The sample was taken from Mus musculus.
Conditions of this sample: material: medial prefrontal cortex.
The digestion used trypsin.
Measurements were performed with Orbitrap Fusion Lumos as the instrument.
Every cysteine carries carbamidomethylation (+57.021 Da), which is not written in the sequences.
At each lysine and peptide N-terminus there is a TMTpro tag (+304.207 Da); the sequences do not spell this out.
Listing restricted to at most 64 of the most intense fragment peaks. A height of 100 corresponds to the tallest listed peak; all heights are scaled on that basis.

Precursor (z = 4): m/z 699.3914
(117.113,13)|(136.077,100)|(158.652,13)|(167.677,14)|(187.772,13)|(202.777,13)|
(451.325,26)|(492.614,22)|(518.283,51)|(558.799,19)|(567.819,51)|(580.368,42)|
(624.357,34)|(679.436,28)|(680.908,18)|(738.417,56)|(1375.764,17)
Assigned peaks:
136.077: immonium Y
738.417: b10++
518.283: b6++
567.819: b7++
580.368: y2
624.357: b8++
679.436: y3
451.325: y1
492.614: b10+++
680.908: b9++
Proposed peptide: LHDVEHVLIDVGTGYYVEK
Posterior probability: 90%
Formula: C116[13C]14H202N26[15N]4O37; Matched intensity: 81%; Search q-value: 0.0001; Taxon: Mus musculus; Neutral mass: 2793.536 Da; Stretches of unproven order: L1-H6, V11-Y16